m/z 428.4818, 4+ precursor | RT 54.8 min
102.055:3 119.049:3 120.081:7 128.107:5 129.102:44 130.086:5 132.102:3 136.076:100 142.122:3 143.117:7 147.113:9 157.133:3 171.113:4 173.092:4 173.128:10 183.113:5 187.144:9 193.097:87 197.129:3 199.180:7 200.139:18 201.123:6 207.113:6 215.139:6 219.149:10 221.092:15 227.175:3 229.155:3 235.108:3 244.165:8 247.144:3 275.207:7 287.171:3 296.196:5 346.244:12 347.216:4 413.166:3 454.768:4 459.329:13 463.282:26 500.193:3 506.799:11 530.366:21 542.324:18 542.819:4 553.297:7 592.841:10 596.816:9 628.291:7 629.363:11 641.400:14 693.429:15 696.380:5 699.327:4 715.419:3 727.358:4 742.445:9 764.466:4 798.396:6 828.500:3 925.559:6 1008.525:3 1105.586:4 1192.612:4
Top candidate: GYVAKSPDEAYAIAKK (0.99)
Error: -0.4 ppm
Matched intensity: 62%
Cleavages seen: 11 of 15
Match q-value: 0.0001
From protein: Succinate--CoA ligase [ADP-forming] subunit beta, mitochondrial (SUCLA2, Q9P2R7)
Position in protein: 74-89
Stretches of unproven order: G1-Y2, A4-K5, P7-E9
Marked peaks: 102.055: imm(E), 129.102: y1-H2O, 130.086: y1-NH3, 136.076: imm(Y), 143.117: int VA-CO, 147.113: y1, 171.113: int VA, 193.097: a2, 200.139: int AK, 207.113: int AY-CO, 221.092: b2, 235.108: int AY, 275.207: y2, 287.171: int AKS, 346.244: y3, 347.216: y6^2+, 413.166: int PDEA, 459.329: y4, 530.366: y5, 553.297: y10^2+, 596.816: y11^2+, 693.429: y6, 696.380: y13^2+, 764.466: y7, 1105.586: y10, 1192.612: y11

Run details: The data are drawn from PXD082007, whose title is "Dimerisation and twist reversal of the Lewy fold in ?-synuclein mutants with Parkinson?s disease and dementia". The sample material stems from Homo sapiens. The proteins underwent trypsin digestion. The fragmentation method was HCD.